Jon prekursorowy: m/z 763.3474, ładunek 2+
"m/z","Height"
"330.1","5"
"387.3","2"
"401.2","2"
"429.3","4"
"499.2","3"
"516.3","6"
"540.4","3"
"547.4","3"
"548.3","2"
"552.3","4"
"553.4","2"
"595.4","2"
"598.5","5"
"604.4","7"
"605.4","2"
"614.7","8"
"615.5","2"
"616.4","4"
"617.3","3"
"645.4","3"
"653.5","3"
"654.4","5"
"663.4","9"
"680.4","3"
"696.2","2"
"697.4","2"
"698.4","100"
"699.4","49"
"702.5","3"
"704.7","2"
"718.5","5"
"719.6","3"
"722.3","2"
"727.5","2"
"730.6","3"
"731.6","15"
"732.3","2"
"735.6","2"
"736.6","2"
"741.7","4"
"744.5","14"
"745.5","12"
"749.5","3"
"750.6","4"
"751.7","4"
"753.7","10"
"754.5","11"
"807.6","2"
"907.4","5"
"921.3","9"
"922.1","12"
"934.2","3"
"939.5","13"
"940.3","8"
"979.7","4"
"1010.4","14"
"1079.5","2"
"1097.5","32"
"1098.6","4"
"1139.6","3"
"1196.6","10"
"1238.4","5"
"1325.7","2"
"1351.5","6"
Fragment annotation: y3 +VIR 387.3, y5 +EE 645.4, y7 +M(ox)D 907.4, y9 +SC 1097.5, y10 +V 1196.6, y11 +E 1325.7, y11++ 663.4, b3 +SLE 330.1, b4 +V 429.3, b11 1238.4, b12 +I 1351.5, y9-H2O 1079.5, a4 401.2, y8 or b9 1010.4, p-H2O++ 754.5, y9 isotope 1098.6
Sequence: SLEVSCM(ox)DEEVIR (very high, 99%)
PTMs: oxidation on M7
Molecular formula: C61H104N16O25S2
Monoisotopic mass: 1524.6800 Da
Mass error: +0.2 ppm
Explained intensity: 24%
Bonds covered: 8 of 12
Protein match: Formate acetyltransferase (plfB, Q189V5)
Protein's organism: Clostridioides difficile

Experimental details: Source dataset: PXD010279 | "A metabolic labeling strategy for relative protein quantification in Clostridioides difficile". Organism: Clostridioides difficile 630. Cytosolic protein from sonicated cells, 14N sample mixed 1:1 with 15N heavy standard, SDS-PAGE with 10 gel slices, in-gel trypsin digestion, iRT peptides; nanoLC C18 80 min gradient, LTQ Orbitrap Velos Pro, top-20 DDA. Experimental condition: strain: 630Δerm; material: cells; extract: cytosolic protein fraction; medium: brain heart infusion (BHI) complex medium; time: late exponential phase; internal standard: 15N-labelled cells grown on 15N-CDCM. Proteins were digested with trypsin. Recorded with CID fragmentation (instrument: LTQ Orbitrap Velos). Fragment tolerance: 0.5 m/z.